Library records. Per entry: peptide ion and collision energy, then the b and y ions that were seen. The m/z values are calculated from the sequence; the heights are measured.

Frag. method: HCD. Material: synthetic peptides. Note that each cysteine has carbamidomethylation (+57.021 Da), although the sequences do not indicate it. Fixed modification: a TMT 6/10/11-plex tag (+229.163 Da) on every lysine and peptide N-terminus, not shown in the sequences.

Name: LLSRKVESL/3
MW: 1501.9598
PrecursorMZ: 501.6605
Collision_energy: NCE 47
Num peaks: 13
132.102 33 y1
219.134 29 y2
343.254 100 b1
350.239 20 b4^2+
456.338 50 b2
480.806 3 y6^2+
524.322 9 y7^2+
543.370 19 b3
580.864 12 y8^2+
699.471 24 b4
804.503 5 y5
1047.636 1 y7
1160.720 2 y8

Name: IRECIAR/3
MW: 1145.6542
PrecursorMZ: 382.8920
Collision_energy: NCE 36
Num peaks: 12
175.119 100 y1
246.156 31 y2
250.181 6 b2^2+
314.703 8 b3^2+
343.254 13 b1
359.240 17 y3
394.718 10 b4^2+
402.711 6 y6^2+
451.260 4 b5^2+
486.779 6 b6^2+
519.271 15 y4
648.313 9 y5

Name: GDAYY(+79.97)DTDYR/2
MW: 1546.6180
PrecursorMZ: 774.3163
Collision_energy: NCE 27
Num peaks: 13
175.119 7 y1
287.192 2 b1
338.182 100 y2
402.219 18 b2
453.209 1 y3
473.256 3 b3
554.257 14 y4
636.319 2 b4
879.349 1 b5
994.376 9 b6
1146.414 5 y8
1210.450 28 b8
1373.514 2 b9

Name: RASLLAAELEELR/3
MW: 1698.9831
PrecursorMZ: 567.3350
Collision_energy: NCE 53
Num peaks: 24
175.119 100 y1
193.639 29 b1^2+
229.158 16 b2^2+
272.674 52 b3^2+
288.203 78 y2
329.216 25 b4^2+
385.758 36 b5^2+
386.271 24 b1
417.246 20 y3
421.276 47 b6^2+
456.795 24 b7^2+
457.308 14 b2
521.316 17 b8^2+
544.340 25 b3
546.288 15 y4
657.424 27 b4
659.372 19 y5
770.509 14 b5
788.415 6 y6
841.546 14 b6
859.452 8 y7
912.583 5 b7
930.489 6 y8
1041.625 6 b8

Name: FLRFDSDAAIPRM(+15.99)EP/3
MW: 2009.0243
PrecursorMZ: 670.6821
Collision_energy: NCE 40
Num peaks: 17
116.071 29 y1
323.716 15 b3^2+
377.239 12 b1
454.763 96 b5^2+
490.323 13 b2
498.279 7 b6^2+
555.793 100 b7^2+
591.311 28 b8^2+
626.830 82 b9^2+
645.302 10 y5
683.372 49 b10^2+
731.898 6 b11^2+
900.461 7 y8
1110.578 7 b7
1181.615 6 b8
1252.652 23 b9
1365.736 9 b10